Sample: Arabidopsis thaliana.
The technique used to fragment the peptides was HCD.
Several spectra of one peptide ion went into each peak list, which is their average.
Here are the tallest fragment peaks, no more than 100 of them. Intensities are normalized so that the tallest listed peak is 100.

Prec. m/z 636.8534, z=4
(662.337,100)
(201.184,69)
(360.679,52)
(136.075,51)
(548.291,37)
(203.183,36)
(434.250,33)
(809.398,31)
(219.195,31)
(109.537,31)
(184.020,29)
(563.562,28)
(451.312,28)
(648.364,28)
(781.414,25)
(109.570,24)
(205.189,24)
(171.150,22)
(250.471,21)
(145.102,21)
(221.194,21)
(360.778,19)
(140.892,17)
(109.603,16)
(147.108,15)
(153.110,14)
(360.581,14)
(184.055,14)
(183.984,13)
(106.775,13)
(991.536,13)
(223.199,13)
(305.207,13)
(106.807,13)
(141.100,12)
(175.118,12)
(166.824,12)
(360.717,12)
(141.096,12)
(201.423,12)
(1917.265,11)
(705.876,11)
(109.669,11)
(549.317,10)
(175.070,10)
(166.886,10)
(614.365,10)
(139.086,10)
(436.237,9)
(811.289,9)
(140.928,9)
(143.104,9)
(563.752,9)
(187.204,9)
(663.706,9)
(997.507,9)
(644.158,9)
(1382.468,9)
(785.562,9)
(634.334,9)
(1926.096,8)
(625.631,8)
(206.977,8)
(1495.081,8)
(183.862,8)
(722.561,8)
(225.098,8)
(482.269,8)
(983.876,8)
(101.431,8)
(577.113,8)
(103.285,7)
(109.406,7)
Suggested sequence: (itraq8)-ENNFVILDVRPEAEYK(itraq8)
Conf.: 99%
Mods: an iTRAQ 8-plex tag on the N-terminus and an iTRAQ 8-plex tag on K16 | Monoisotopic mass: 2543.3845 Da | Intensity explained: 30% | Protein match: Rhodanese-like domain-containing protein 14, chloroplastic (At4g27700, Q94A65) | Residues: 88-103 | Species: Arabidopsis thaliana | Order taken from the database: V5-L7, V9-E14
Marked peaks:
136.075,Imm-Y
305.207,tag ion
434.250,b1+
451.312,y1+
482.269,int. VRPE
548.291,b2+
614.365,y2+
634.334,a3+
648.364,y8++
662.337,b3+
705.876,y9++
781.414,a4+
809.398,b4+